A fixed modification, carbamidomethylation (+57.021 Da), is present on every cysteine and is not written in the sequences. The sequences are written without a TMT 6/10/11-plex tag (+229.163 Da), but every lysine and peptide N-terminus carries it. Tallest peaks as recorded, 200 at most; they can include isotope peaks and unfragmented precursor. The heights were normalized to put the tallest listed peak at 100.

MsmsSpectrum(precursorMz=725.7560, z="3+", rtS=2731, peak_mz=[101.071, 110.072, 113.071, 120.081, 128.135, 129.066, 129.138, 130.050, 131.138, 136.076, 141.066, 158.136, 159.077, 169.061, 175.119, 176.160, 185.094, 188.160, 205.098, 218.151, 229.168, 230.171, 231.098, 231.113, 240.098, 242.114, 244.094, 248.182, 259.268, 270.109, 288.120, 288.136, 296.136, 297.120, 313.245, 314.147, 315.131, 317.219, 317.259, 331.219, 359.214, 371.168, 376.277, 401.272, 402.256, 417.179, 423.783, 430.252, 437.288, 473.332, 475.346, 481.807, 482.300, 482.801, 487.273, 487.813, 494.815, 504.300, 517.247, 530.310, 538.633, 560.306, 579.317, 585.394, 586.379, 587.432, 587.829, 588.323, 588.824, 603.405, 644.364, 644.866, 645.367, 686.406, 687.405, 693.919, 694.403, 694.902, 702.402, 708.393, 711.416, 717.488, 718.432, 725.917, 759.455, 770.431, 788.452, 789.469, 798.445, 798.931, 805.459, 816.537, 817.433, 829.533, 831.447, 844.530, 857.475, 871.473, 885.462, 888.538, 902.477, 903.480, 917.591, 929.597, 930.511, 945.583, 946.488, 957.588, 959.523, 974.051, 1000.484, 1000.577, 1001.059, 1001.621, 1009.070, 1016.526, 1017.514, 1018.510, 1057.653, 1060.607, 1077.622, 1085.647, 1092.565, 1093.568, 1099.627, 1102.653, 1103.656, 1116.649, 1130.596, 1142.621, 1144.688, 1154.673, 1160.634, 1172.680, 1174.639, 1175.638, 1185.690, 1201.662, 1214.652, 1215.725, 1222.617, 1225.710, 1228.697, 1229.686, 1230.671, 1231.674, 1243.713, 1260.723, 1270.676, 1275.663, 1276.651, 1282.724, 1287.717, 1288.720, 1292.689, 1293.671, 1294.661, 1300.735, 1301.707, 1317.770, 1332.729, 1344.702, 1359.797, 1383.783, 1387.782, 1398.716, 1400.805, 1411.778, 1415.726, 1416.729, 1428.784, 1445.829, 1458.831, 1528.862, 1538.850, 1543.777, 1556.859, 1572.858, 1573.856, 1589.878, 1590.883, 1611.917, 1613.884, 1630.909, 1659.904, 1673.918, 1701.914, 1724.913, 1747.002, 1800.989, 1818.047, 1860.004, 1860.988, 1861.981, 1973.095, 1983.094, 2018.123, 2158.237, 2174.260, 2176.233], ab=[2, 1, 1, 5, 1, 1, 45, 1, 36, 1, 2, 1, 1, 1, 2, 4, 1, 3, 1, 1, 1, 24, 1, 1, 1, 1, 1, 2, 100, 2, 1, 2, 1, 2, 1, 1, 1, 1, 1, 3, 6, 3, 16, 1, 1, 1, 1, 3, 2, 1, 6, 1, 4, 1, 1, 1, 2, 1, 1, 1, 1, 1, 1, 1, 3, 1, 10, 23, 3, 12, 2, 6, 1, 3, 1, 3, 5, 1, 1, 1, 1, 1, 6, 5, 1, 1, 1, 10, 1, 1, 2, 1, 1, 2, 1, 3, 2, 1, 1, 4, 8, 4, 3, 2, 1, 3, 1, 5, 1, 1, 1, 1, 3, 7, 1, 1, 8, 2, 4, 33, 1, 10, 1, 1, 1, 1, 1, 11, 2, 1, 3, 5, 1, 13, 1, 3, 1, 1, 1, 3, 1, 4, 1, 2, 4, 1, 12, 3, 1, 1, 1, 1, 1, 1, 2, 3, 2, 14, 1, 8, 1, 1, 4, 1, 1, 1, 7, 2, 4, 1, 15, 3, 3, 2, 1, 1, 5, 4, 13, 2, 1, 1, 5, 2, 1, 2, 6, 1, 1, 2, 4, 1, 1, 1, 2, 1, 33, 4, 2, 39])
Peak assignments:
376.28	y1 +K
475.35	y2 +V
603.41	y3 +Q
718.43	y4 +D
789.47	y5 +A
888.54	y6 +V
1001.62	y7 +L
1116.65	y8 +D
359.21	b1 +E
430.25	b2 +A
487.27	b3 +G
844.53	b4 +K
945.58	b5 +T
530.31	b6^2 +N
587.83	b7^2 +D
1572.86	b11
585.39	y3-18
586.38	y3-17
1099.63	y8-17
579.32	b7-17^2
331.22	a1
402.26	a2
816.54	a4
917.59	a5
101.07	imm(Q)
230.17	tag ion
128.14	reporter ion
129.14	reporter ion
131.14	reporter ion
Candidates:
1) EAGKTNDLVADQVK (prob. 0.99)
Chemical formula: C86[13C]12H166N21[15N]3O30; Calculated mass: 2174.2515 Da; Matched intensity: 27%

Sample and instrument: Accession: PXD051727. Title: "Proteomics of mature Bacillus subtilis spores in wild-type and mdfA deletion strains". Biological source: Bacillus subtilis PY79. Conditions of this sample: strain: PY79; material: mature spores; extract: high pH reversed-phase peptide fraction; fraction: 3. The proteins were cleaved with trypsin. Data acquired on Orbitrap Fusion.